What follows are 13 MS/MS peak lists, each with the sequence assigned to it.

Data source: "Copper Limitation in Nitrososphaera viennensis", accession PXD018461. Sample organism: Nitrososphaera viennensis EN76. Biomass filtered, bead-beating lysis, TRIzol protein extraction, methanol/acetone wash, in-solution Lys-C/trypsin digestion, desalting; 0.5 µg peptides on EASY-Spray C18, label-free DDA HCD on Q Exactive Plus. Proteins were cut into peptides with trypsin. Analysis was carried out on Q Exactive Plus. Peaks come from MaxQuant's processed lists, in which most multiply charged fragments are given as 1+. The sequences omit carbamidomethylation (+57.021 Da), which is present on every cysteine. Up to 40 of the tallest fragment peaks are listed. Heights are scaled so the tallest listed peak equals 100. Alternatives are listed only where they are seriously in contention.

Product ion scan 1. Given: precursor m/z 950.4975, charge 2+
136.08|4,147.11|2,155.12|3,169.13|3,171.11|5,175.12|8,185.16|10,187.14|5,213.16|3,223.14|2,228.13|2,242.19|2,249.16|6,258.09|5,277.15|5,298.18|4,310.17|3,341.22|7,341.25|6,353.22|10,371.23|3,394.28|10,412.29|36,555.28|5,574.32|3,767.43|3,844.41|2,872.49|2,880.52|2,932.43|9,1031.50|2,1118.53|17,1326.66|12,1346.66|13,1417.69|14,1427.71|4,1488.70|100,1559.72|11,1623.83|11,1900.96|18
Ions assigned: 175.12 is y1 +R, 932.43 is y8, 1031.50 is y9 +V, 1118.53 is y10 +S, 1488.70 is y13 +PCI, 1559.72 is y14 +A, 844.41 is y15++ +K, 213.16 is b2 +VL, 341.25 is b3 +K, 412.29 is b4 +A, 394.28 is b4-H2O, 185.16 is a2, 242.19 is int LK, 258.09 is int PC, 136.08 is imm(Y)
Leading candidate: VLKAPCISVGSTYMFAR - 90%
Formula: C85H138N22O23S2
Cleavages seen: 7 of 16
Source protein: Putative peptidase M20 (NVIE_028190, A0A060HNP7)
Neutral mass: 1898.980 Da

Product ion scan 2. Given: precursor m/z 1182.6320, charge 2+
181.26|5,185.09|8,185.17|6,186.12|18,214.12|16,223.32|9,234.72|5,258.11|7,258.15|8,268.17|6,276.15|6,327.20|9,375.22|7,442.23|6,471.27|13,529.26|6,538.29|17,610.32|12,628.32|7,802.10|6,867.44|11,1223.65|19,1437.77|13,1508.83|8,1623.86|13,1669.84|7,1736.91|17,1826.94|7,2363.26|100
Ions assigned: 276.15 is y2 +EK, 375.22 is y3 +V, 538.29 is y4 +Y, 867.44 is y7 +SLE, 1223.65 is y10 +KEV, 1437.77 is y12 +TL, 1508.83 is y13 +A, 1623.86 is y14 +D, 1736.91 is y15 +I, 214.12 is b2 +NV, 327.20 is b3 +L, 442.23 is b4 +D, 529.26 is b5 +S, 628.32 is b6 +V, 1826.94 is b17, 258.15 is y2-H2O, 610.32 is b6-H2O, 186.12 is a2
Leading candidate: NVLDSVIDATLKEVSLEYVEK - 99%
Formula: C105H174N24O37
Cleavages seen: 13 of 20
Source protein: Putative Mg-chelatase subunit (NVIE_008220, A0A060HIB4)
Neutral mass: 2363.249 Da

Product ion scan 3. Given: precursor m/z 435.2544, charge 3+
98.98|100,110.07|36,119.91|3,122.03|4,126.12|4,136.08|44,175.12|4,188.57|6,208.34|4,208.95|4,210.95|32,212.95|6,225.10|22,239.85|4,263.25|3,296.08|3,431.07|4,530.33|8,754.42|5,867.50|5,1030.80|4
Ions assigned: 175.12 is y1 +R, 530.33 is y4 +EIL, 754.42 is y6 +SH, 867.50 is y7 +L, 110.07 is imm(H)
Leading candidate: ISHVLSHEILR - 90%
Formula: C58H98N18O16
Cleavages seen: 4 of 10
Source protein: Uncharacterized protein (NVIE_0426, A0A060HN18)
Neutral mass: 1302.741 Da

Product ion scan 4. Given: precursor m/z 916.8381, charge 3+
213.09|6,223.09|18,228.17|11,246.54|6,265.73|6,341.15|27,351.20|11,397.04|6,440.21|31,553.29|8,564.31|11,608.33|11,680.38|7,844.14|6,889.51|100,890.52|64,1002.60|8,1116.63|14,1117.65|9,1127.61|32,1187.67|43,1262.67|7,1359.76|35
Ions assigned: 351.20 is y3 +GFK, 608.33 is y5 +KE, 889.51 is y8 +PLA, 1002.60 is y9 +L, 1116.63 is y10 +N, 1187.67 is y11 +A, 1359.76 is y13 +TA, 680.38 is y13++, 228.17 is b2 +VK, 1127.61 is b10, 564.31 is b10++, 213.09 is int PD, 341.15 is int PDQ, 440.21 is int PDQV
Leading candidate: VKPDQVIFEAYVTAANLPLAKEGFK - 90%
Formula: C129H202N30O36
Cleavages seen: 9 of 24
Source protein: 50S ribosomal protein L10e (rpl10e, A0A060HGS7)
Neutral mass: 2747.492 Da

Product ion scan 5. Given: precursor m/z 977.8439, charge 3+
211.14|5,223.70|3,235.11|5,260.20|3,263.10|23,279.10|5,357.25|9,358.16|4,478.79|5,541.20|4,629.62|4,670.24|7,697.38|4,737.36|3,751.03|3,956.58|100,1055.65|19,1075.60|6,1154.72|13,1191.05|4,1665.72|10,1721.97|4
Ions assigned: 260.20 is y2 +LK, 956.58 is y8, 478.79 is y8++, 1055.65 is y9 +V, 1154.72 is y10 +V, 1721.97 is y15, 263.10 is b2 +FD, 541.20 is b4 +YD, 670.24 is b5 +E, 235.11 is a2, 279.10 is int DY, 697.38 is int PVKDEK
Leading candidate: FDYDEISNILHDMAIVVPVKDEKLK - 90%
Formula: C133H211N31O41S
Cleavages seen: 8 of 24
Source protein: Mannosyl-3-phosphoglycerate synthase (mngA, A0A060HDM7)
Neutral mass: 2930.510 Da

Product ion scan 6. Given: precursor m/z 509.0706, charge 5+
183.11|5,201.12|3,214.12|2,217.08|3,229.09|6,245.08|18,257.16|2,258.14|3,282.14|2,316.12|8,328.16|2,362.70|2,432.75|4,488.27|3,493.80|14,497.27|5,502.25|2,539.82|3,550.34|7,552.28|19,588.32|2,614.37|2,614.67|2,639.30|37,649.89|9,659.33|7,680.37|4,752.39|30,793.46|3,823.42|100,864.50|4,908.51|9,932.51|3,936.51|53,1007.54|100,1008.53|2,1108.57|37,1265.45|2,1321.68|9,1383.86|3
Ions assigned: 552.28 is y4, 680.37 is y5 +K, 793.46 is y6 +L, 864.50 is y7 +A, 432.75 is y7++, 497.27 is y8++ +E, 1108.57 is y9 +D, 1321.68 is y11 +NV, 502.25 is b4, 639.30 is b5 +H, 752.39 is b6 +I, 823.42 is b7 +A, 936.51 is b8 +I, 1007.54 is b9 +A, 257.16 is y2-H2O, 258.14 is y2-NH3, 488.27 is y8-H2O++, 659.33 is b12-NH3++, 908.51 is a8, 214.12 is int VN, 217.08 is int DE-CO, 229.09 is int NN, 245.08 is int DE, 316.12 is int DEA, 328.16 is int VNN
Leading candidate: MRVDHIAIAVNNVDEALKNYQK - 99%
Formula: C110H181N33O34S
Cleavages seen: 13 of 21
Source protein: Methylmalonyl-CoA epimerase (NVIE_028610, A0A060HPR9)
Neutral mass: 2540.317 Da

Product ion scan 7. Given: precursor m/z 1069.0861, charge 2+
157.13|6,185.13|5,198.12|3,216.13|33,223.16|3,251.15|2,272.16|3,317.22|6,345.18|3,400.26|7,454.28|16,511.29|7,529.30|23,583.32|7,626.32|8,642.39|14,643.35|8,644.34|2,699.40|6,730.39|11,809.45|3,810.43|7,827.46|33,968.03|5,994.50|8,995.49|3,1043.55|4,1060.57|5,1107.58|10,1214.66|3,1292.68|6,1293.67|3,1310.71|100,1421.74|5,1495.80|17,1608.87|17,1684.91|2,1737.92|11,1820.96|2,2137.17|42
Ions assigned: 317.22 is y3 +IGK, 454.28 is y4 +H, 583.32 is y5 +E, 730.39 is y6 +F, 1043.55 is y9 +DVV, 1310.71 is y12 +PGI, 1495.80 is y14 +GQ, 1608.87 is y15 +L, 1737.92 is y16 +E, 185.13 is b2 +AI, 272.16 is b3 +S, 400.26 is b4 +K, 529.30 is b5 +E, 642.39 is b6 +L, 699.40 is b7 +G, 827.46 is b8 +Q, 1820.96 is b17, 1421.74 is y13-NH3, 968.03 is y18-H2O++, 511.29 is b5-H2O, 809.45 is b8-H2O, 810.43 is b8-NH3, 157.13 is a2, 1060.57 is parent-NH3++, 2137.17 is parent, 198.12 is int SK-H2O, 216.13 is int SK, 223.16 is int HI-CO, 251.15 is int HI, 345.18 is int SKE
Leading candidate: AISKELGQPGIDVVFEHIGK - 99%
Formula: C97H157N25O29
Cleavages seen: 12 of 19
Source protein: Putative NAD-dependent alcohol dehydrogenase (adh4, A0A060HUC6)
Neutral mass: 2136.158 Da

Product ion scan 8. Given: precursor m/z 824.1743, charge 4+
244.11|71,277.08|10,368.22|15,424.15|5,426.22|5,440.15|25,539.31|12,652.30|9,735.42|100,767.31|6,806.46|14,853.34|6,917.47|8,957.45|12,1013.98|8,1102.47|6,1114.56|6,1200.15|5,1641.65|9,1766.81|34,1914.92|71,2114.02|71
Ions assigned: 426.22 is y3 +NHR, 539.31 is y4 +I, 735.42 is y6 +PV, 368.22 is y6++, 806.46 is y7 +A, 277.08 is b2 +M(ox)E, 440.15 is b3 +Y, 652.30 is b5 +LV
Leading candidate: M(ox)EYLVMLPGPTNVPNRVMNAMLAPVINHR - 90%
Formula: C144H237N41O39S4
Cleavages seen: 7 of 28
Source protein: Uncharacterized aminotransferase OR putativesoluble hydrogenase, small subunit (NVIE_011960, A0A060HFQ8)
Neutral mass: 3292.668 Da

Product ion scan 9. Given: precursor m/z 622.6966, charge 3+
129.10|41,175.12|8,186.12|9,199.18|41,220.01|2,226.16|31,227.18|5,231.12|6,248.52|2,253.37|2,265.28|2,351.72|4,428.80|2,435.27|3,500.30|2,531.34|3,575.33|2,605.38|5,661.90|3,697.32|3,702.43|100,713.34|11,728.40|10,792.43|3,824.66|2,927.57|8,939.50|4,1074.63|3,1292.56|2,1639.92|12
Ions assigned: 175.12 is y1 +R, 435.27 is y3 +LF, 605.38 is y5 +GI, 702.43 is y6 +P, 351.72 is y6++, 927.57 is y8 +PK, 1074.63 is y9 +F, 1639.92 is y14, 227.18 is b2 +II, 792.43 is b7, 939.50 is b8 +F, 531.34 is b5-H2O, 199.18 is a2, 186.12 is int GK, 226.16 is int PK
Leading candidate: IIGKHQDFPKPGILFR - 90%
Formula: C89H140N24O20
Cleavages seen: 7 of 15
Source protein: Adenine phosphoribosyltransferase (apt, A0A060HL96)
Neutral mass: 1865.068 Da

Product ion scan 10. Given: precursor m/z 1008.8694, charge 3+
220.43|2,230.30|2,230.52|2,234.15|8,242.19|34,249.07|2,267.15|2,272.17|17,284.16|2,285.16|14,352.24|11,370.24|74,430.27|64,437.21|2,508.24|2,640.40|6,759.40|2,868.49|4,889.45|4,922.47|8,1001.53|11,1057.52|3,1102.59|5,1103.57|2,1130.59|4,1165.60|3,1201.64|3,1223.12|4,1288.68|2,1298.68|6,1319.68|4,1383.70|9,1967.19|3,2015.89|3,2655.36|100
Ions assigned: 234.15 is y2 +SK, 430.27 is y4 +PV, 640.40 is y6 +PI, 868.49 is y8 +NN, 1001.53 is y18++, 1165.60 is y22++, 1223.12 is y23++ +D, 2655.36 is y25 +PL, 242.19 is b2 +LK, 370.24 is b3 +Q, 1319.68 is y25-NH3++, 1383.70 is y26-NH3++, 352.24 is b3-H2O, 284.16 is int PVS
Leading candidate: LKQPLDAAADVIMPDRGHLDNNPIPVSK - 90%
Formula: C132H218N38O41S
Cleavages seen: 9 of 27
Source protein: Putative iron-containing alcohol dehydrogenase (NVIE_027580, A0A060HPH1)
Neutral mass: 3023.586 Da

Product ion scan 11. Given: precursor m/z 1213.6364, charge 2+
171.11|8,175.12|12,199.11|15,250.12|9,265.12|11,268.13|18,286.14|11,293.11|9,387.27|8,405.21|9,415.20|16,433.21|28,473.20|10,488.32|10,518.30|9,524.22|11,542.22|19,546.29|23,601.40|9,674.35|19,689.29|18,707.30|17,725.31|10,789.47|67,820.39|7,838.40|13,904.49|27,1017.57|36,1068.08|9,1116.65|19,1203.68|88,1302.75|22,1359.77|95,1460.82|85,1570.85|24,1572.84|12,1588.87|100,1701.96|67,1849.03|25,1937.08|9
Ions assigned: 175.12 is y1 +R, 387.27 is y3 +LV, 488.32 is y4 +T, 601.40 is y5 +L, 789.47 is y7 +GM, 904.49 is y8 +D, 1017.57 is y9 +I, 1116.65 is y10 +V, 1203.68 is y11 +S, 1302.75 is y12 +V, 1359.77 is y13 +G, 1460.82 is y14 +T, 1588.87 is y15 +Q, 1701.96 is y16 +I, 1849.03 is y17 +F, 293.11 is b2 +EY, 725.31 is b6, 838.40 is b7 +I, 1570.85 is y15-H2O, 473.20 is b4-H2O, 707.30 is b6-H2O, 820.39 is b7-H2O, 265.12 is a2, 171.11 is int PT-CO, 199.11 is int PT, 268.13 is int PTS-H2O, 286.14 is int PTS, 433.21 is int PTSF, 546.29 is int PTSFI, 674.35 is int PTSFIQ
Leading candidate: EYPTSFIQTGVSVIDGMLTLVR - 99%
Formula: C109H176N26O34S
Cleavages seen: 16 of 21
Source protein: A-type ATP synthase subunit B (atpB, A0A060HSU8)
Neutral mass: 2425.258 Da

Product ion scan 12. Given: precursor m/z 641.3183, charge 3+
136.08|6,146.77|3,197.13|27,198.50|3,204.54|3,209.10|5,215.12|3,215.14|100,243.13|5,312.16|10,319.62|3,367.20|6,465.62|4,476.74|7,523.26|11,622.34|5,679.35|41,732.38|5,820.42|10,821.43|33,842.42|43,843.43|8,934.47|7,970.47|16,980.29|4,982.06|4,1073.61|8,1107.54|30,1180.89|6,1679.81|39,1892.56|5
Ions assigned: 523.26 is y4, 622.34 is y5 +V, 679.35 is y6 +G, 842.42 is y7 +Y, 970.47 is y8 +Q, 1107.54 is y9 +H, 732.38 is y12++ +DKI, 1679.81 is y14 +SE, 243.13 is b2 +EL, 476.74 is b8++, 312.16 is b3-H2O, 934.47 is b8-H2O, 215.14 is a2, 136.08 is imm(Y)
Leading candidate: ELSEDKIHQYGVNSFR - 99%
Formula: C84H128N24O28
Cleavages seen: 8 of 15
Source protein: ABC transporter-related RNase L inhibitor (NVIE_017610, A0A060HHF1)
Neutral mass: 1920.933 Da

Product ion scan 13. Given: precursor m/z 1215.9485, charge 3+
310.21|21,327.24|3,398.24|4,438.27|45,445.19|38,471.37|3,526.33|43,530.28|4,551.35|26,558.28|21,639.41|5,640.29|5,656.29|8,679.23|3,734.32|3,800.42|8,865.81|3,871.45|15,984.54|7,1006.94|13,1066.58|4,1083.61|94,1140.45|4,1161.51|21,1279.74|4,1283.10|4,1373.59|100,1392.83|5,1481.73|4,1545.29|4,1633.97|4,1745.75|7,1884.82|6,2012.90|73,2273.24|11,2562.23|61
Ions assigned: 656.29 is y6, 1161.51 is y10, 1373.59 is y12 +PD, 1745.75 is y15 +EQD, 2012.90 is y18 +PAV, 1006.94 is y18++, 445.19 is b4, 558.28 is b5 +I, 800.42 is b7 +KN, 871.45 is b8 +A, 984.54 is b9 +L, 1083.61 is b10 +V, 1279.74 is b12 +PV, 1392.83 is b13 +I, 1633.97 is b15 +QL, 2273.24 is b21, 1066.58 is b10-NH3, 530.28 is a5, 310.21 is int LVP, 398.24 is int NALV, 438.27 is int PVIQ, 551.35 is int PVIQL
Leading candidate: SLEDIKNALVPVIQLPAVEQDPDAYRDYGSDSK - 90%
Formula: C160H253N41O56
Cleavages seen: 13 of 32
Source protein: Putative ferredoxin-dependent sulfite reductase (sir, A0A060HMR1)
Neutral mass: 3644.824 Da